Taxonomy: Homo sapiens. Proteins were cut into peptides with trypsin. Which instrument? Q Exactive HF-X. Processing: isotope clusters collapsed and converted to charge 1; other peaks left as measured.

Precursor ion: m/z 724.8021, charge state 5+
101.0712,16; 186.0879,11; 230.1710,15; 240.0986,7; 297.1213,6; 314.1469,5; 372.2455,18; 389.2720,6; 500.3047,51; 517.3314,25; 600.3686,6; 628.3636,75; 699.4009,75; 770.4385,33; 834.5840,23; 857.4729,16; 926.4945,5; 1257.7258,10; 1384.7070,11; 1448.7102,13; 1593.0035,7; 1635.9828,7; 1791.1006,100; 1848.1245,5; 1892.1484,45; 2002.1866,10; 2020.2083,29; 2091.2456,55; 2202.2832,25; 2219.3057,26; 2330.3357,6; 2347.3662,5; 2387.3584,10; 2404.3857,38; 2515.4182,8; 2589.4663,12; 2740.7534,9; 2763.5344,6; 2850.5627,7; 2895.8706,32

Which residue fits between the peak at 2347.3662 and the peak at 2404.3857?
gap=57.0195; residue=glycine (G); residue mass=57.0215

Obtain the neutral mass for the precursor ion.
Take the m/z, subtract 1.00728, multiply what remains by 5, and you get 3618.974 Da.

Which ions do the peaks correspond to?
834.5840 y3 +K[TMT6plex]TK[TMT6plex] | 1593.0035 y8 | 1791.1006 y10 +PT | 1892.1484 y11 +T | 2020.2083 y12 +Q | 2091.2456 y13 +A | 2219.3057 y14 +Q | 2347.3662 y15 +Q | 2404.3857 y16 +G | 2589.4663 y18 +GQ | 2763.5344 y20 +SS | 2850.5627 y21 +S | 372.2455 b2 +[TMT6plex]-AA | 500.3047 b3 +Q | 628.3636 b4 +Q | 699.4009 b5 +A | 770.4385 b6 +A | 857.4729 b7 +S | 2002.1866 y12-H2O | 2202.2832 y14-NH3 | 2330.3357 y15-NH3 | 2387.3584 y16-NH3 | 2515.4182 y17-NH3 | 1257.7258 y17-H2O++ | 926.4945 b8-H2O | 600.3686 a4 | 186.0879 int. GQ | 314.1469 int. QGQ | 101.0712 imm Q | 230.1710 intact tag

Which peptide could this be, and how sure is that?
[TMT6plex]-AAQQAASSSGQGQQAQTPTGK[TMT6plex]QTDK[TMT6plex]TK[TMT6plex]
Match probability: 0.99

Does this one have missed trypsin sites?
2 in total, after K21 and K25.

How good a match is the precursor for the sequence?
The calculated value is m/z 724.8020, and the resulting error is +0.1 ppm.